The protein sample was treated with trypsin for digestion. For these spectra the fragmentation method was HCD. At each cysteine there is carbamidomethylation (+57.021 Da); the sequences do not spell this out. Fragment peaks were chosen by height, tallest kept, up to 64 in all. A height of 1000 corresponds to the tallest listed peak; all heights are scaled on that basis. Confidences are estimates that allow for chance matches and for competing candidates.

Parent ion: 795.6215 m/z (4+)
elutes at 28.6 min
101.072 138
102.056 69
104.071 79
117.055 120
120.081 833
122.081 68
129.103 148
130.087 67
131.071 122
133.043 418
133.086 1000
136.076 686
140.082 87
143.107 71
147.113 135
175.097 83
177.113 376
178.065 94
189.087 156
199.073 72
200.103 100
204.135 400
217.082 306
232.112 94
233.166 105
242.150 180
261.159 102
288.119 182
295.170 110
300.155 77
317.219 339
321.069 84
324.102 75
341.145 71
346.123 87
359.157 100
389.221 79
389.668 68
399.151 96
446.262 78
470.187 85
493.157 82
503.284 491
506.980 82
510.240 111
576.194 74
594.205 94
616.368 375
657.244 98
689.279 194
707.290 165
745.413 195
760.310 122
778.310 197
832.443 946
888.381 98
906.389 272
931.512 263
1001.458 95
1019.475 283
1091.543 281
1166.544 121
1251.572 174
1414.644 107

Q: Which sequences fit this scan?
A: SEEM[Oxidation]TLAQLFLQSEAAYCCVSELGELGK
Assignment confidence: almost certain
Other candidates: none

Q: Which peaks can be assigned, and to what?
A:
m/z 101.072: Q immonium
m/z 102.056: E immonium
m/z 120.081: F immonium
m/z 129.103: y1-H2O
m/z 130.087: y1-NH3
m/z 133.043: C(cam) immonium
m/z 136.076: Y immonium
m/z 147.113: y1
m/z 189.087: a2
m/z 199.073: b2-H2O
m/z 200.103: int. AQ
m/z 204.135: y2
m/z 217.082: b2
m/z 233.166: int. LF-CO
m/z 242.150: int. QL
m/z 261.159: int. LF
m/z 288.119: int. SEA
m/z 300.155: int. ELG
m/z 317.219: y3
m/z 321.069: int. CC
m/z 324.102: int. YC
m/z 346.123: b3
m/z 359.157: int. SEAA
m/z 389.221: int. QLF
m/z 446.262: y4
m/z 493.157: b4
m/z 503.284: y5
m/z 576.194: b5-H2O
m/z 594.205: b5
m/z 616.368: y6
m/z 689.279: b6-H2O
m/z 707.290: b6
m/z 745.413: y7
m/z 832.443: y8
m/z 888.381: b8-H2O
m/z 906.389: b8
m/z 931.512: y9
m/z 1001.458: b9-H2O
m/z 1019.475: b9
m/z 1091.543: y10
m/z 1166.544: b10
m/z 1251.572: y11
m/z 1414.644: y12

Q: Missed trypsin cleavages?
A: The peptide contains none.